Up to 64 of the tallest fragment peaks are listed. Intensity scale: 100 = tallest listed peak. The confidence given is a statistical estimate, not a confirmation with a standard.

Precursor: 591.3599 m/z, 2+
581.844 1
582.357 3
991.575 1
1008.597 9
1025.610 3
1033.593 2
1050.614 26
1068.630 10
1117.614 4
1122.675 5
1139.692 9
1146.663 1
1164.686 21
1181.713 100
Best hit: RPEERLIRL (probable)
Molecular formula: C51H92N18O14
Explained intensity: 73%
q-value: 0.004
Source protein: E3 ubiquitin-protein ligase RNF139 (RNF139, Q8WU17)
Protein positions: 344-352
Taxon: Homo sapiens
Observed mass: 1180.705 Da
Order not shown by the fragments: P2-R8
Fragment assignments: 582.357 precursor-H2O^2, 1008.597 y8-NH3, 1025.610 y8, 1033.593 b8-NH3, 1050.614 b8, 1181.713 precursor

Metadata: The sample is from Homo sapiens. Conditions of this sample: strain: C1R.B*07:02; material: B-lymphoblastoid cells; genotype: transfected with HLA-B*07:02; treatment: uninfected; extract: HLA class I peptides immunopurified with W6/32 antibody; fraction: pool 9. Protease treatment was omitted before the peptides were measured. MS used: Q Exactive.